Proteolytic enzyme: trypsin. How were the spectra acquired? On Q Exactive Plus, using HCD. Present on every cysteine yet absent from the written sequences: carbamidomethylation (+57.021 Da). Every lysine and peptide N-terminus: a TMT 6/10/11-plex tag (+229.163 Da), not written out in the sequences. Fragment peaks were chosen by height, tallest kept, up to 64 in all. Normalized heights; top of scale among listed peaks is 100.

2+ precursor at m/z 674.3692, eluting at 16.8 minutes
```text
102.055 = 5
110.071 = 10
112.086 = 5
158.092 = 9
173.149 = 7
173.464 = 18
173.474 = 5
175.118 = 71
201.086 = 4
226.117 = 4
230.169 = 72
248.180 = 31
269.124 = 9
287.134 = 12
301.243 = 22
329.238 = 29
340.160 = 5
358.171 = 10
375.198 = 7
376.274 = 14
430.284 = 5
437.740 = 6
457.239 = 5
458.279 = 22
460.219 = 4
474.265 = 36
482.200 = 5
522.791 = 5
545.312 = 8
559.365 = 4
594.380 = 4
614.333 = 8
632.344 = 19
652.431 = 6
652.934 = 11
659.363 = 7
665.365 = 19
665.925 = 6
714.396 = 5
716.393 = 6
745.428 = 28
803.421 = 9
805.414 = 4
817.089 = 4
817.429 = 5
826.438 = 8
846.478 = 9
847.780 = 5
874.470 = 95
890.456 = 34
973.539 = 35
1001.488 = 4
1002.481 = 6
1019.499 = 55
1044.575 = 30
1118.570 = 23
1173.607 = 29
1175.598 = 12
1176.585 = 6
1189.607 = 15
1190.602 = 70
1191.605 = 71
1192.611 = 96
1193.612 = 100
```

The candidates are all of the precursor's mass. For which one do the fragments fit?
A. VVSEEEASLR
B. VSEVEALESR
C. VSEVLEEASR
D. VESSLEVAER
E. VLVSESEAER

D, peptide VESSLEVAER. Matches (b and y ions) = 4 for A, 6 for B, 6 for C, 16 for D and 7 for E.

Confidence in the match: firm, 99%
Peak identities:
- Imm-E, 102.055
- Imm-R-NH3, 112.086
- y1-NH3, 158.092
- y1, 175.118
- internal-AE, 201.086
- tag ion, 230.169
- y2-NH3, 287.134
- a1, 301.243
- b1, 329.238
- y3-NH3, 358.171
- y3, 375.198
- a2, 430.284
- y4-NH3, 457.239
- b2, 458.279
- y4, 474.265
- b3, 545.312
- b4-H2O, 614.333
- b4, 632.344
- precursor-H2O^2, 665.365
- y6, 716.393
- b5, 745.428
- y7, 803.421
- a6, 846.478
- b6, 874.470
- y8, 890.456
- b7, 973.539
- y9-H2O, 1001.488
- y9, 1019.499
- b8, 1044.575
- b9, 1173.607